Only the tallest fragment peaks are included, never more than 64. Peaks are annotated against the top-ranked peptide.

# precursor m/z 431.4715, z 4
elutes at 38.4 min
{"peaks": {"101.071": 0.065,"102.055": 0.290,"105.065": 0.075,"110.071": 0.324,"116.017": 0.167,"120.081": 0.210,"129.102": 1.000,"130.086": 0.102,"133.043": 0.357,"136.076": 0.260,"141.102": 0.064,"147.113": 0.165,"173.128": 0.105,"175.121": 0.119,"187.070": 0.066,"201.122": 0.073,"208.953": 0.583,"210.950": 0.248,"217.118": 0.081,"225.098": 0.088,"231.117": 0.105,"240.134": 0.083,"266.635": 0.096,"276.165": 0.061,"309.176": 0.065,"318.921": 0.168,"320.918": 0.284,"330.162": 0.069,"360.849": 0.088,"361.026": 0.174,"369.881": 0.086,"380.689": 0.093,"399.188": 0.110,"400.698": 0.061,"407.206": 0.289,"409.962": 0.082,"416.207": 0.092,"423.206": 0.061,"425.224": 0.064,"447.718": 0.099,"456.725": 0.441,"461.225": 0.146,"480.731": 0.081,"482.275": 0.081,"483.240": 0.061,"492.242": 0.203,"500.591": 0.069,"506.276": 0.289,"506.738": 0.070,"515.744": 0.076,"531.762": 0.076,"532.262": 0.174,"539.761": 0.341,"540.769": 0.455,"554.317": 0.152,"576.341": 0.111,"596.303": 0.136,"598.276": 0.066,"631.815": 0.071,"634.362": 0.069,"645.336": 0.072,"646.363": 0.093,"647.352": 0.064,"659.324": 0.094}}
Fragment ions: 175.121 y1+, 276.165 y2+, 407.206 y3+, 506.276 y4+, 634.362 y5+, 539.761 y9++, 596.303 y10++, 631.815 y11++, 225.098 b2+, 461.225 b4+, 231.117 b4++, 532.262 b5+, 266.635 b5++, 645.336 b6+, 416.207 b8++, 480.731 b9++, 483.240 b13+++, 309.176 y5-NH3++, 102.055 Imm-E, 110.071 Imm-H
Candidate: SHVHALGEEEKVMTR, 99%
Mods: none | Share of listed intensity explained: 29% | Cleavages seen: 11 of 14 | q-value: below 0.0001 | Observed mass: 1721.857 Da | Residues whose order the peaks leave open: S1-H2, V3-H4, G7-E8

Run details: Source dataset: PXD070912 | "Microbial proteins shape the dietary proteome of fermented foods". The sample was digested using trypsin. Peptides were fragmented with HCD and the spectra were recorded on Orbitrap Exploris 480.